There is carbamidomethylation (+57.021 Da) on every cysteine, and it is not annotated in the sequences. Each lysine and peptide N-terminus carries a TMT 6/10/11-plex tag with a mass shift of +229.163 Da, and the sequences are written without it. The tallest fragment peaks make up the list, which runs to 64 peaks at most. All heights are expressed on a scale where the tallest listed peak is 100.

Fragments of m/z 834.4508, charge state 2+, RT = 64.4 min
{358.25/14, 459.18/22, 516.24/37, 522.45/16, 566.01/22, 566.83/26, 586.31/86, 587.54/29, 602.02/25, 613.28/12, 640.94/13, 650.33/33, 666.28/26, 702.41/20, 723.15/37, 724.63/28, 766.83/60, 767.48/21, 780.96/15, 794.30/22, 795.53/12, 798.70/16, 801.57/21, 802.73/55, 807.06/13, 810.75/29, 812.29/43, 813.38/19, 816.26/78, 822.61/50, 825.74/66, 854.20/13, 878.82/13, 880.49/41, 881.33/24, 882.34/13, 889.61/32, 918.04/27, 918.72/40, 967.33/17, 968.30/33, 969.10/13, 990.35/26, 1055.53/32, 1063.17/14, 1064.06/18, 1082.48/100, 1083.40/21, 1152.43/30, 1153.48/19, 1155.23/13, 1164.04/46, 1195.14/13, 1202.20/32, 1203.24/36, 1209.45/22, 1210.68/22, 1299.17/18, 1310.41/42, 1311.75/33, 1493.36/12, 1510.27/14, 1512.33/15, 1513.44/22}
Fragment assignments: 358.25 [b1]; 459.18 [b2]; 516.24 [b3]; 586.31 [y5]; 613.28 [b4]; 825.74 [precursor-H2O 2+]; 967.33 [b7]; 1055.53 [y9]; 1082.48 [b8]; 1083.40 [b8 isotope]; 1152.43 [y10]; 1153.48 [y10 isotope]; 1209.45 [y11]
Assignment: QTGPPQEDILQGR [99%]
Molecular formula: C68[13C]4H119N20[15N]O24
Mass error: +1.7 ppm
Explained intensity: 26%
Bond coverage: 6 of 12
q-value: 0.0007
From protein: 5-azacytidine-induced protein 2 (Azi2, Q9QYP6)
Position in protein: 196-208
Organism: Mus musculus
Residues the ladder does not order: P5-E7, I9-R13

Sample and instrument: The study's record names Homo sapiens and Mus musculus. Sample conditions: material: hippocampus; tmt channels: Ubqln2 knockout and wild type littermates mixed; method: TMT10-plex SPS-MS3, Orbitrap Fusion; fraction: 7. Peptides were generated by digestion with trypsin. The method of fragmentation was CID. Fragment tolerance: 0.5 m/z.